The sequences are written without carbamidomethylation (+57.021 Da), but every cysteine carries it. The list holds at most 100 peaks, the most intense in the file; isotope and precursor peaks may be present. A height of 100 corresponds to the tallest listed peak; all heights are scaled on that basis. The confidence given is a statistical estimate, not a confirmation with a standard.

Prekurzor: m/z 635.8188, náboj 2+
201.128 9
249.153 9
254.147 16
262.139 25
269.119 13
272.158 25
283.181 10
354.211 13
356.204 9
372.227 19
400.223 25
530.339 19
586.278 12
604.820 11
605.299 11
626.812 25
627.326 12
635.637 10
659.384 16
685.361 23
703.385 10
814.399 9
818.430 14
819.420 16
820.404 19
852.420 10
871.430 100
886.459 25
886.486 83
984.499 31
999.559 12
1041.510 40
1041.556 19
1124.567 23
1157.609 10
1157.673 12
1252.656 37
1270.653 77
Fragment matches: [(262.139, "y2"), (269.119, "b4-H2O"), (272.158, "internal TGL"), (372.227, "a5"), (400.223, "b5"), (586.278, "b7"), (626.812, "parent-H2O²⁺"), (685.361, "y5"), (814.399, "y6"), (871.430, "y7"), (984.499, "y8"), (1041.510, "y9"), (1124.567, "y10-H2O")]
Peptide call: AGTGLGEYLFDK
Confidence in the match: 0.99
Formula: C58H87N13O19 | Error: -0.8 ppm | Intensity explained: 43% | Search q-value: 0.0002 | Protein: Ferritin (D915_005474, A0A2H1CBB5) | Organism: Fasciola hepatica | Measured neutral mass: 1269.623 Da

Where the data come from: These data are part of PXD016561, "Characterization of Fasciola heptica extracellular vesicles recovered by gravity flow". organism=Fasciola hepatica. Sample conditions: material: extracellular vesicles from excretory-secretory products; time: adult stage, 5 h culture; extract: gravity flow dialysis isolation. Digestion enzyme: trypsin.